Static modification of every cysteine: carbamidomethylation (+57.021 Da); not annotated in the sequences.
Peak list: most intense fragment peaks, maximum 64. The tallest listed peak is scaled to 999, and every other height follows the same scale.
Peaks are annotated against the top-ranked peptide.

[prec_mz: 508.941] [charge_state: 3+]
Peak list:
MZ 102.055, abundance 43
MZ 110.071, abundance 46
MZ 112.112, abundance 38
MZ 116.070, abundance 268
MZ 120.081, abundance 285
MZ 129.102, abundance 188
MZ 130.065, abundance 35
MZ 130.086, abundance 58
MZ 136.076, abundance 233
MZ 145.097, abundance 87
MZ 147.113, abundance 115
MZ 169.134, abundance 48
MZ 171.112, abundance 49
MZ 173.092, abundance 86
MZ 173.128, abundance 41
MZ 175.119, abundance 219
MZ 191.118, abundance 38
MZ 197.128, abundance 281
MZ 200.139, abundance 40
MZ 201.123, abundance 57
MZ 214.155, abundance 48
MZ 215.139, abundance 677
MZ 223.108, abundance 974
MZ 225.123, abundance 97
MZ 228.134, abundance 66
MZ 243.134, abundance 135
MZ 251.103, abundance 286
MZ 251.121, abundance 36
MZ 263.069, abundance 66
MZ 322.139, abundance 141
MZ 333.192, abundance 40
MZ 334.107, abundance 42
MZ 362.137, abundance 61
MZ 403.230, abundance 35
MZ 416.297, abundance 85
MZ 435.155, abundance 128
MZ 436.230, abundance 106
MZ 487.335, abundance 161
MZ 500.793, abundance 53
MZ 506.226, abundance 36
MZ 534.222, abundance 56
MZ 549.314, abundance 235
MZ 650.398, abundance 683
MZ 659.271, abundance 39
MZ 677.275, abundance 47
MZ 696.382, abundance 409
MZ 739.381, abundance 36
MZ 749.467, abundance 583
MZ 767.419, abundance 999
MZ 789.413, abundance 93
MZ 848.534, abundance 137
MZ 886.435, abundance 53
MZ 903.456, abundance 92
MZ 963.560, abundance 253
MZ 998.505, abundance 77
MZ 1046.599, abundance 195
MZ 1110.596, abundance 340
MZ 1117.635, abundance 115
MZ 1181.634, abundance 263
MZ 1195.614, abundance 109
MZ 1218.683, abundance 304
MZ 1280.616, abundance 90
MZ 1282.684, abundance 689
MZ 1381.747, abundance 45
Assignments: y_1 175.119 | y_3 416.297 | y_4 487.335 | y_5 650.398 | y_6 749.467 | y_7 848.534 | y_8 963.560 | y_9 1110.596 | y_10 1181.634 | y_11 1282.684 | y_12 1381.747 | b_2 243.134 | b_6 677.275 | y_3-NH3++ 200.139 | y_9-CH4SO 1046.599 | y_10-CH4SO 1117.635 | y_11-CH4SO 1218.683 | b_2-H2O 225.123 | b_6-H2O 659.271 | a_1 116.070 | a_2 215.139 | int. TA-CO 145.097 | int. TA 173.092 | int. VT-CO 173.128 | int. VT 201.123 | int. M(ox)D 263.069 | int. AM(ox)D 334.107 | int. M(ox)DV 362.137 | int. TAM(ox)D 435.155 | imm Y 136.076
Proposed sequence: (ac)-TVTAM(ox)DVVYALKR
Estimated confidence: 0.75
Runners-up: something else 0.25
Precursor neutral mass: 1523.801 Da

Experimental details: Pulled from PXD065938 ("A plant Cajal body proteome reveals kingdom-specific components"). Organism(s): Nicotiana benthamiana. Recorded for this sample: material: leaf nuclear fractions and isolated Cajal bodies; extract: fluorescence-activated sorted nuclei and particles, crosslink reversed; method: label-free, Orbitrap Exploris 480, top20 HCD; pooled peak list. Proteins were digested with trypsin. Multiply charged fragments may be listed at their singly charged m/z, since the data were charge-deconvoluted.